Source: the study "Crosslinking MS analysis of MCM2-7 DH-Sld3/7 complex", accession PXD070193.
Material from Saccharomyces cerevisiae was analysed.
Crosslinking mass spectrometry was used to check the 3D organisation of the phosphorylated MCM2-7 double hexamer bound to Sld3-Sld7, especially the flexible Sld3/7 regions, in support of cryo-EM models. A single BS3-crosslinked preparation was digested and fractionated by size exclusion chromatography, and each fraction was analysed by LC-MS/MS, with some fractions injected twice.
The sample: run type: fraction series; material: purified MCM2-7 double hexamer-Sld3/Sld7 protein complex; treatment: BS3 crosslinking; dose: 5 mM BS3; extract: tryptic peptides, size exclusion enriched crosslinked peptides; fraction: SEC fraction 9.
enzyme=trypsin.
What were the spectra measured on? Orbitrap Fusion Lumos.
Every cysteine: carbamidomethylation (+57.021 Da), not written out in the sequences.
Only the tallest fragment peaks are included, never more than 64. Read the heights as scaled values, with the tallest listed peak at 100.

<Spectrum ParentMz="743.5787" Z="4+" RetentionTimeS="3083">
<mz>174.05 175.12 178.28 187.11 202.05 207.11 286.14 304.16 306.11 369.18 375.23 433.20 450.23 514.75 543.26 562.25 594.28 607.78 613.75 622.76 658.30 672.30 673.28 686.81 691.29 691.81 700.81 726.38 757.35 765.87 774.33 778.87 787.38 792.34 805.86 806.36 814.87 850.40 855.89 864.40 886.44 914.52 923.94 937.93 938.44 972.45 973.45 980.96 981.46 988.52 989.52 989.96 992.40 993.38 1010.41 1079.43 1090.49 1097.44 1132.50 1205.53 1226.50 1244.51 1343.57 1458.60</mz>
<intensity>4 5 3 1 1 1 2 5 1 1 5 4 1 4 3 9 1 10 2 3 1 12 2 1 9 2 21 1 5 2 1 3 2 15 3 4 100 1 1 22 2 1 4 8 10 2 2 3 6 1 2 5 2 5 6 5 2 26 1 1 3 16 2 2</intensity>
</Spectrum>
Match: RREGNTANEGEEGLDVFSW(diox)TEEEER
Conf.: 90%
Calculated mass: 2970.2864 Da | Intensity explained: 87% | Bonds covered: 17 of 24 | Protein match: DNA replication licensing factor MCM2 (MCM2, P29469) | Protein positions: 458-482 | Taxon: Saccharomyces cerevisiae
Fragment matches:
mz,ion
175.12,y1
286.14,int GLD
304.16,y2
306.11,int SW(diox)
433.20,y3
450.23,b8++
514.75,b9++
543.26,b10++
562.25,y4
607.78,b11++
613.75,y9-H2O++
622.76,y9++
672.30,b12++
673.28,y5-H2O
691.29,y5
691.81,b13-H2O++
700.81,b13++
757.35,b14++
774.33,y6-H2O
792.34,y6
805.86,b15-H2O++
806.36,b15-NH3++
814.87,b15++
855.89,b16-NH3++
864.40,b16++
937.93,b17++
938.44,b17++ isotope
972.45,b18-H2O++
981.46,b18++
992.40,y7-H2O
993.38,y7-NH3
1010.41,y7
1079.43,y8-H2O
1090.49,b19++
1097.44,y8
1132.50,b20-NH3++
1205.53,b21++
1226.50,y9-H2O
1244.51,y9
1458.60,y11